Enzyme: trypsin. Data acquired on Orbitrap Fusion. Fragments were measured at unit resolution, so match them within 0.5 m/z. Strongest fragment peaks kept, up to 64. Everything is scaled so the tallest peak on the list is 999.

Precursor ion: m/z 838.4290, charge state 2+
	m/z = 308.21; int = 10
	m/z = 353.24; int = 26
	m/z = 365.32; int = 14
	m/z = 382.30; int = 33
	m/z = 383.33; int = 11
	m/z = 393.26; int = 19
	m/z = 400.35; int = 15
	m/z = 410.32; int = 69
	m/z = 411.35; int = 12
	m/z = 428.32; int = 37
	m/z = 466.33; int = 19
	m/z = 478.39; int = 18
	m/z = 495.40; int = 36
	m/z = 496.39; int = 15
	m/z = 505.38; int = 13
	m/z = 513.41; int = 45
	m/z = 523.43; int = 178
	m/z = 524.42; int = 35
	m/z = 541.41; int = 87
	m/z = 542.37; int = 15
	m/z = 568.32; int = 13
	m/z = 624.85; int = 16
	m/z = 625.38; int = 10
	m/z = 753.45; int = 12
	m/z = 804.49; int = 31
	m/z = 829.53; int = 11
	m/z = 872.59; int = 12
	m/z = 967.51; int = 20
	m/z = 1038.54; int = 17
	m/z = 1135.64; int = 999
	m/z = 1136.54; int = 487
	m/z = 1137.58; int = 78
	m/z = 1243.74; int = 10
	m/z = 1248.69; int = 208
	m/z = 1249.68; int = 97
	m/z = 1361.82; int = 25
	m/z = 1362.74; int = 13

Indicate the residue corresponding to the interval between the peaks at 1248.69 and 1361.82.
The gap equals 113.13 and corresponds to leucine or isoleucine (L/I), which has a residue mass of 113.08.

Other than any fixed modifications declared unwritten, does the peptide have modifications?
Modifications to report: none.

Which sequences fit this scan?
GLGSIIPAYEEIEER
Certainty: 99%

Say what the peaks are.
mz,ion
1135.64,y9
1136.54,y9 isotope
1248.69,y10
523.43,b6-H2O
1249.68,y10 isotope
541.41,b6
410.32,b5-H2O
513.41,a6
428.32,b5
804.49,y6
1361.82,y11
967.51,y7
542.37,b6 isotope
1362.74,y11 isotope
872.59,b9
411.35,b5-H2O isotope
1243.74,b12

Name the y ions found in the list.
y6, y7, y9, y10 and y11.